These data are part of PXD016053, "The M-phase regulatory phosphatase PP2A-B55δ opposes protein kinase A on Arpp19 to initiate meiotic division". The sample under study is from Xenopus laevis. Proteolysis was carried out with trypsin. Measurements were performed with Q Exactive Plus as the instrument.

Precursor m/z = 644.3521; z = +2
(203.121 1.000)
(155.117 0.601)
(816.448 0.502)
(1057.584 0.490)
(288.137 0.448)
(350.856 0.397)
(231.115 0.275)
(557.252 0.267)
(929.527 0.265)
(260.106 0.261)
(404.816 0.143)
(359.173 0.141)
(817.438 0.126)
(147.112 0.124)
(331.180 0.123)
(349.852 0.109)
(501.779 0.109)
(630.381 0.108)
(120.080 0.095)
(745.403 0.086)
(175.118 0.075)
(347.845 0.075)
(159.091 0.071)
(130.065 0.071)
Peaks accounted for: 147.112 (y1 +K) | 630.381 (y5) | 745.403 (y6 +D) | 816.448 (y7 +A) | 929.527 (y8 +I) | 1057.584 (y10 +GA) | 231.115 (b2 +VM) | 288.137 (b3 +G) | 359.173 (b4 +A) | 203.121 (a2) | 331.180 (a4) | 260.106 (MGA internal)
Interpretation: VMGAIADQELIK (99%)
Monoisotopic mass: 1286.6904 Da
Error: -0.6 ppm
Order taken from the database: V1-M2, Q8-I11